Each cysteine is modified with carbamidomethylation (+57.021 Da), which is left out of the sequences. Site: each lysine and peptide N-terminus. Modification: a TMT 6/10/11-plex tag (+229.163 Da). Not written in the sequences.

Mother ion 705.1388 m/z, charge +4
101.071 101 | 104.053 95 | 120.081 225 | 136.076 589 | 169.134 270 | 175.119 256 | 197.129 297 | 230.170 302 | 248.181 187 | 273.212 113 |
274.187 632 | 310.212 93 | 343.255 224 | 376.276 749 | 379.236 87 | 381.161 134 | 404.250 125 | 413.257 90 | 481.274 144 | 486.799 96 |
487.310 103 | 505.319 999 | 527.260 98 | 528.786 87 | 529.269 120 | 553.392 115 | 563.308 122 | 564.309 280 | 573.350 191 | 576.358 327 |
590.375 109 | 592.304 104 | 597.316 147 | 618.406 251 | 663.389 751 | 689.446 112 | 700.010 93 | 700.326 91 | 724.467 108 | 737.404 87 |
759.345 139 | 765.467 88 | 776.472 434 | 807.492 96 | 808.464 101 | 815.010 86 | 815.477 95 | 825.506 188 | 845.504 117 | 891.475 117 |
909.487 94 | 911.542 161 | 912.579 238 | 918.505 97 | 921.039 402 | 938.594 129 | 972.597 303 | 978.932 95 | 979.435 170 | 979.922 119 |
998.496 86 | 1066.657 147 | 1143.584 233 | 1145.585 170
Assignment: LPIGNTIQPSQAATFMNDAIEK, probability 0.99
Mods: only the fixed ones
Formula: C119[13C]8H207N29[15N]2O38S
Share of listed intensity explained: 32%
Precursor neutral mass: 2816.526 Da
Order taken from the database: P2-I3, G4-N5, P9-M16, N17-D18
Identified fragments: 505.319 -> y2, 376.276 -> y1, 230.170 -> whole tag, 618.406 -> y3, 120.081 -> imm. F, 343.255 -> b1, 825.506 -> b6, 1066.657 -> b8, 938.594 -> b7, 553.392 -> b3, 689.446 -> y4, 724.467 -> b5, 487.310 -> y2-H2O, 808.464 -> b6-NH3, 101.071 -> imm. Q, 918.505 -> y6, 807.492 -> b6-H2O, 104.053 -> imm. M

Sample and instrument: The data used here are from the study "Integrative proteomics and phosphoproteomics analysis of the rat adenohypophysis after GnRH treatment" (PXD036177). The origin of the sample is Rattus norvegicus. Conditions of this sample: material: adenohypophysis; multiplexed conditions: negative control and GnRH (gonadorelin) treated. Protease for the digest: trypsin. The mass spectrometer used was Q Exactive HF, with HCD as the fragmentation method.